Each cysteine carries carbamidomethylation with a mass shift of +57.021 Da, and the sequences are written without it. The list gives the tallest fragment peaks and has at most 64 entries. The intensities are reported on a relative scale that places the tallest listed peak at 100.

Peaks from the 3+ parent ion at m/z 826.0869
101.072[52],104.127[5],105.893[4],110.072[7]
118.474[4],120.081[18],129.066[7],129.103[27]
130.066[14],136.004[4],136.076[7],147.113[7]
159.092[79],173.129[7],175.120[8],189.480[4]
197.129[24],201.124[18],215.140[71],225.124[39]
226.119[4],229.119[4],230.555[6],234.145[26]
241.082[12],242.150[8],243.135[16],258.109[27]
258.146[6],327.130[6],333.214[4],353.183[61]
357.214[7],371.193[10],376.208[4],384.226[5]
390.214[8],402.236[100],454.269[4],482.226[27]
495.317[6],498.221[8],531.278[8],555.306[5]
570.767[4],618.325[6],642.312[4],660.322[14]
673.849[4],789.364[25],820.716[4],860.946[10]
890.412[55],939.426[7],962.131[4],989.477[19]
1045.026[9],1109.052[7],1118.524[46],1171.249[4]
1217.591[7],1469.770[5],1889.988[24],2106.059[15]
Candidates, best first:
* ELQESGLIFNKVEVTEEEPASK [99%]
Modifications: none; Calculated monoisotopic mass: 2475.2381 Da; Error: +0.3 ppm; Explained intensity: 74%; Bond coverage: 13 of 21; Residues whose order the peaks leave open: E1-L2, E4-S5, G6-K11, P19-A20
Ion assignments:
- 101.072: imm Q
- 120.081: imm F
- 129.103: y1-H2O
- 147.113: y1
- 173.129: int. VT-CO
- 201.124: int. VT
- 215.140: a2
- 225.124: b2-H2O
- 229.119: int. VE
- 234.145: y2
- 242.150: int. LQ
- 243.135: b2
- 258.109: int. QE
- 258.146: int. SGL
- 353.183: b3-H2O
- 357.214: int. KVE
- 371.193: b3
- 384.226: y4-H2O
- 390.214: int. FNK
- 402.236: y4
- 482.226: b4-H2O
- 531.278: y5
- 642.312: y6-H2O
- 660.322: y6
- 789.364: y7
- 890.412: y8
- 989.477: y9
- 1045.026: y19-NH3²⁺
- 1109.052: y20-NH3²⁺
- 1118.524: y10
- 1217.591: y11
- 1469.770: b13-H2O
- 1889.988: y17
- 2106.059: y19

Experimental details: The sample under study is from Mus musculus. Enzymatic digestion was performed using trypsin. The mass spectrometer used for acquisition was Q Exactive HF. Fragment m/z values are singly charged equivalents where a charge could be assigned, and as recorded otherwise.